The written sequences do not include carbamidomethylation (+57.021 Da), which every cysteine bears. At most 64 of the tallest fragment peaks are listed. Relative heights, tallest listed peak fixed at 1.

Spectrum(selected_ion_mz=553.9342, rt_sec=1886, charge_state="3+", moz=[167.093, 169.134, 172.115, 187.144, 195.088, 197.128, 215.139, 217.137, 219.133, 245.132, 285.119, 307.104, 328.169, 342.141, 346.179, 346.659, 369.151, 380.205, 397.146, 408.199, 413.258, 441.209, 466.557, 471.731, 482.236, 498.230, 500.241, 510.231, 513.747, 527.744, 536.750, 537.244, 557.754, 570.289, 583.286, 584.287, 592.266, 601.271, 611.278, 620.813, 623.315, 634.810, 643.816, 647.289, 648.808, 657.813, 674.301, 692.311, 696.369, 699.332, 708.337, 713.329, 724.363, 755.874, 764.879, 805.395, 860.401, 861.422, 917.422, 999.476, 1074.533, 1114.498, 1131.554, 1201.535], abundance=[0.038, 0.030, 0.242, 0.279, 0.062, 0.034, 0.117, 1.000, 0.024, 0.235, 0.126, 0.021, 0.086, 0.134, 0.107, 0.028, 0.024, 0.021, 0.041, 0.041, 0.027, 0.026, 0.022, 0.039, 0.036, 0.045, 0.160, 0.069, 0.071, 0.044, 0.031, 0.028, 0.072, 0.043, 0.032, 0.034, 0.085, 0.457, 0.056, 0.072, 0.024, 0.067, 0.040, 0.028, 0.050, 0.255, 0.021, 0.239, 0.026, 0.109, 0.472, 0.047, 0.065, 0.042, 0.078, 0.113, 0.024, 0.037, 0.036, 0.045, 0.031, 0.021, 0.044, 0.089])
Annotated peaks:
285.119 → y2
342.141 → y3
441.209 → y4
498.230 → y5
692.311 → y7
346.659 → y7(2+)
805.395 → y8
471.731 → y9(2+)
999.476 → y10
500.241 → y10(2+)
1114.498 → y11
557.754 → y11(2+)
1201.535 → y12
601.271 → y12(2+)
657.813 → y13(2+)
708.337 → y14(2+)
764.879 → y15(2+)
245.132 → b2
346.179 → b3
537.244 → y6-H2O
674.301 → y7-H2O
592.266 → y12-H2O(2+)
648.808 → y13-H2O(2+)
699.332 → y14-H2O(2+)
755.874 → y15-H2O(2+)
328.169 → b3-H2O
217.137 → a2
167.093 → internal GH-CO
187.144 → internal LT-CO
195.088 → internal GH
197.128 → internal LT-H2O
215.139 → internal LT
397.146 → internal SDGH
Plausible peptides:
- MLTLSDGHLHGGVGHE - 0.99
Modifications: none
Error: -1.6 ppm
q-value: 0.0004
From protein: Cell division ATP-binding protein FtsE (ftsE, P0A9R9)
Organism: Escherichia coli

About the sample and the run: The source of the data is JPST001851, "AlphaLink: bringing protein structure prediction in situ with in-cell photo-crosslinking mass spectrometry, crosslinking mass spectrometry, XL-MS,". Derived from Escherichia coli. Recorded for this sample: run type: fraction series; strain: K12; material: cells; treatment: photo-leucine labelling and in-cell UV crosslinking; dose: 0.75 mM photo-leucine; time: 22 h growth; medium: M9 minimal medium with 0.2% glucose; extract: membrane fraction, crosslinked peptides enriched by SCX and SEC; fraction: SCX20_SEC10. Cleavage enzyme: trypsin. Data were collected on Orbitrap Fusion Lumos.